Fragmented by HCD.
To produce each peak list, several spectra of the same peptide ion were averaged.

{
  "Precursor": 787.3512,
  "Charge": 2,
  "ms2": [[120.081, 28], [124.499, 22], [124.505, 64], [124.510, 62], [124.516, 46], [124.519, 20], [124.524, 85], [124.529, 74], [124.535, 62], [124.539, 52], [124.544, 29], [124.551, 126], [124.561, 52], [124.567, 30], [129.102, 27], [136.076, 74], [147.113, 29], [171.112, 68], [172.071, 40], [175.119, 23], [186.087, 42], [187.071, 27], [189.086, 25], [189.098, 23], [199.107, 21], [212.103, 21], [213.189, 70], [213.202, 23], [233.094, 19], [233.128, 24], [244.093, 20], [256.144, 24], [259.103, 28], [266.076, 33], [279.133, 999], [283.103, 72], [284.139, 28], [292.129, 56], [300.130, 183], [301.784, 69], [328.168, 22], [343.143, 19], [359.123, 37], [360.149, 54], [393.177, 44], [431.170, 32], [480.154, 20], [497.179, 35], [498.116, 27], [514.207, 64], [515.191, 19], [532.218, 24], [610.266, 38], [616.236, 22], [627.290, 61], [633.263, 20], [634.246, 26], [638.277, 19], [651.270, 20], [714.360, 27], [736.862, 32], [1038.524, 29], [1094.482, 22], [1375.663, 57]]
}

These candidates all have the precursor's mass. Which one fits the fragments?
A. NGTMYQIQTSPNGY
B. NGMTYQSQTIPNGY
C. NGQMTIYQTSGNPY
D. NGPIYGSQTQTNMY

Answer: C

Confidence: 99%
Ions assigned: 136.076 immonium Y; 172.071 b2; 186.087 internal GQ; 189.086 internal TS; 212.103 internal NP; 233.094 internal MT; 259.103 internal SGN; 279.133 y2; 283.103 b3-NH3; 292.129 internal YQ; 300.130 b3; 360.149 internal TSGN; 393.177 y3; 431.170 b4; 514.207 b5-H2O; 515.191 b5-NH3; 532.218 b5; 627.290 b6-H2O; 638.277 y6